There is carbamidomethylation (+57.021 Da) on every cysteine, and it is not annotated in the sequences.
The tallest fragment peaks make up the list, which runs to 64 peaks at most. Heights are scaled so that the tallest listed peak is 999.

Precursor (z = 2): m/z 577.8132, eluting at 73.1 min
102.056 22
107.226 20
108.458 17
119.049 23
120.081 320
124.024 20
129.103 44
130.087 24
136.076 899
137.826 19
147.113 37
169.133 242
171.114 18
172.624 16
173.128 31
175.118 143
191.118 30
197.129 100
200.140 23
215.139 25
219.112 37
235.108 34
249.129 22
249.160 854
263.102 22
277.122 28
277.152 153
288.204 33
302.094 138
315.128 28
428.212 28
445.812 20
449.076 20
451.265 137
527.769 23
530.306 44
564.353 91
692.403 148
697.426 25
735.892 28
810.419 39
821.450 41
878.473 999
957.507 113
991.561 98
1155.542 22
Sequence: YLGEQIYIR (confidence 0.99)
PTMs: none
Monoisotopic mass: 1153.6132 Da
Precursor mass error: -1.1 ppm
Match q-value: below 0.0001
Protein match: Exopolyphosphatase (BSQ49_04585, A0A3S6QTD3)
Protein's organism: Liquorilactobacillus hordei
Measured neutral mass: 1153.612 Da
Order taken from the database: none
Labelled peaks: y1 = 175.12, y2 = 288.20, y3 = 451.27, y4 = 564.35, y5 = 692.40, y6 = 821.45, y7 = 878.47, y8 = 991.56, b2 = 277.15, a2 = 249.16, internal LG = 171.11, internal GEQ = 315.13, internal LGEQ = 428.21, immonium E = 102.06, immonium Y = 136.08

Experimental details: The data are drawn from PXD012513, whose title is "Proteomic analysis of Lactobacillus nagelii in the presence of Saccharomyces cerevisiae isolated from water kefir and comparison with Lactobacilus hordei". Sample conditions: organism: Liquorilactobacillus hordei; strain: TMW 1.1822; material: whole culture cells; treatment: none (single culture); time: 10 hour; medium: water kefir medium. Enzyme used for proteolysis: trypsin. MS2 spectra: HCD, acquired on Q Exactive HF.